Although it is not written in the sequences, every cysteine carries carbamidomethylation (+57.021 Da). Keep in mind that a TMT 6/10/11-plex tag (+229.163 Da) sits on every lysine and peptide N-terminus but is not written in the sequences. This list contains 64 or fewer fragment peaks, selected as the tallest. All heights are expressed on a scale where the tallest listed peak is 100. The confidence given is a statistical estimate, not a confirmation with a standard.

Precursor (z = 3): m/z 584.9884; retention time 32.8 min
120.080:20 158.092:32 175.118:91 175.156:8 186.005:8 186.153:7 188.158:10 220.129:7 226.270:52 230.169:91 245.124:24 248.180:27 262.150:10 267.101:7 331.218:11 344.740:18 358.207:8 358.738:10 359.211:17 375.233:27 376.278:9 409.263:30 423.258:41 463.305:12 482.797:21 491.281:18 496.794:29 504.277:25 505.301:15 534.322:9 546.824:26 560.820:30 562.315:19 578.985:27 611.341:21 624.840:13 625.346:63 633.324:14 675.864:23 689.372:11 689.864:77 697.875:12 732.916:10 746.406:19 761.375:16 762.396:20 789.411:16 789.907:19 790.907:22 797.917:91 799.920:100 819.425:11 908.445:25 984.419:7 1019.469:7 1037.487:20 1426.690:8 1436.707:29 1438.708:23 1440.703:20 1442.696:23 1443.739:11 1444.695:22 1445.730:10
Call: EKEFQEELSR, secure
Elemental formula: C71[13C]8H127N17[15N]2O25
Calculated monoisotopic mass: 1751.9460 Da
Bond coverage: 9 of 9
From protein: Centromere protein F (CENPF, P49454)
Residues: 393-402
Organism: Homo sapiens
Neutral mass: 1751.943 Da
Stretches of unproven order: none
Peaks accounted for:
y1: 175.118
whole tag: 230.169
b7(2+): 689.864
b6(2+): 625.346
b3(2+): 423.258
y1-NH3: 158.092
b5(2+): 560.820
b4(2+): 496.794
y3: 375.233
prec-H2O(3+): 578.985
y7: 908.445
y4: 504.277
y2-NH3: 245.124
imm F: 120.080
y8: 1037.487
b8(2+): 746.406
b1: 359.211
y6: 761.375
y5: 633.324
y9(2+): 697.875
a1: 331.218
b2(2+): 358.738
y2: 262.150
y3-NH3: 358.207
y8-H2O: 1019.469

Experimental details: Taxon: Homo sapiens. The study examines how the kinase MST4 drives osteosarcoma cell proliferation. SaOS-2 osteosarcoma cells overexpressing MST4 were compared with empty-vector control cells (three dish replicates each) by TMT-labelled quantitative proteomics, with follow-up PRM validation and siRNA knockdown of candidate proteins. Experimental condition: strain: SaOS-2; material: osteosarcoma cells; tmt mix: MST4 overexpression and empty vector control, three replicates each. The digestion used trypsin. These are HCD spectra acquired on Orbitrap Fusion.